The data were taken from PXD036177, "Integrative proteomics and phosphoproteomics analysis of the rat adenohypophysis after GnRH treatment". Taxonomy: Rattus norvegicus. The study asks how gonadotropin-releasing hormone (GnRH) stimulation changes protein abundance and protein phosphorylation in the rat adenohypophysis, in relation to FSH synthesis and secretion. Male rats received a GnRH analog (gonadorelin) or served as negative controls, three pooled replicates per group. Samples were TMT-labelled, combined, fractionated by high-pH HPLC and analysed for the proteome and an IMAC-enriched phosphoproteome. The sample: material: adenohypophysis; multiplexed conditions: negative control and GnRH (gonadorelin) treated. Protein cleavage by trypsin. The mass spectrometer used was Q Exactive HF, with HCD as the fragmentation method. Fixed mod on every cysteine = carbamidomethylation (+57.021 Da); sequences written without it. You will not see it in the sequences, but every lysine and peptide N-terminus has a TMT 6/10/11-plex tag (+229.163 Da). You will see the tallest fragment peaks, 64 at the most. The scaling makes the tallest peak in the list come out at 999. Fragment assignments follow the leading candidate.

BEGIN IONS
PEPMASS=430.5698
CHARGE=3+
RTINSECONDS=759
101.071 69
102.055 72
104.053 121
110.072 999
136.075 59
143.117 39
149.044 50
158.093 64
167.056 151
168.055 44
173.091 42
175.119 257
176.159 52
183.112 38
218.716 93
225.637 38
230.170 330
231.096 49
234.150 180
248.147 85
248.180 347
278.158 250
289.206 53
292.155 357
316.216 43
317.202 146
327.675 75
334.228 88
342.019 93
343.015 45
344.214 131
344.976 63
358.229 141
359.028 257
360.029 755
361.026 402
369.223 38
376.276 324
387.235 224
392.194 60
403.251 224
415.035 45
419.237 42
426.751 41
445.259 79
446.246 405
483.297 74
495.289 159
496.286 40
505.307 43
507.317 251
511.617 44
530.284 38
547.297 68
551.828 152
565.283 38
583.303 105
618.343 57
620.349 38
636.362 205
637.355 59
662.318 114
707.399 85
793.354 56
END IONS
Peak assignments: 376.28: y1 +K, 507.32: y2 +M, 636.36: y3 +E, 707.40: y4 +A, 446.25: b2 +TD, 583.30: b3 +H, 292.16: b3++, 327.68: b4++ +A, 392.19: b5++ +E, 618.34: y3-H2O, 565.28: b3-H2O, 102.06: imm E, 104.05: imm M, 110.07: imm H, 230.17: cleaved tag
Proposed peptide: TDHAEMK [highly likely, 95%]
Theoretical neutral mass: 1288.6851 Da
Mass error: +1.9 ppm
Bonds covered: 5 of 6
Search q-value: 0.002
Protein: Solute carrier organic anion transporter family member 1A4 (Slco1a4, O35913)
Location: 636-642
Protein's organism: Rattus norvegicus
Neutral mass: 1288.688 Da
Stretches of unproven order: T1-D2